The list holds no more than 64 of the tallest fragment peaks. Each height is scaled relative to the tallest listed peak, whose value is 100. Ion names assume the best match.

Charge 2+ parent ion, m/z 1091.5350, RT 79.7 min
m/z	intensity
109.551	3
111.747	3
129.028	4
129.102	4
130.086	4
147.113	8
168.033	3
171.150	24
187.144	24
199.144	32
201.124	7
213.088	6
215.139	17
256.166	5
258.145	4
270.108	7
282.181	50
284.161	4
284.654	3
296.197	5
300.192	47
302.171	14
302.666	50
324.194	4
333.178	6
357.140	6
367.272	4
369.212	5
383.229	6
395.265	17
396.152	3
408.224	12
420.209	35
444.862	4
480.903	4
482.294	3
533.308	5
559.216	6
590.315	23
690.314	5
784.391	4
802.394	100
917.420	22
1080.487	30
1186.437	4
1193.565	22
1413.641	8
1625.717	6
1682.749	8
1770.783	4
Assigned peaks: none
First choice: no peptide assigned
Observed mass: 2181.055 Da

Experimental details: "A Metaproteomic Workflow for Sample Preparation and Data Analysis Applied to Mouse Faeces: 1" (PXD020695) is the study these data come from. Faecal microbial cells extracted in phosphate/Tween buffer, SDS lysis with bead beating, acetone/methanol precipitation, LysC/trypsin digestion, C18 StageTips; EASY-nLC 1200 with 20 cm C18 column, 113 min gradient, Q Exactive HF top-12 DDA with HCD. The sample: organism: mouse gut metagenome; material: faeces. Digested with trypsin. Tandem mass spectra were obtained on Q Exactive HF by means of HCD fragmentation.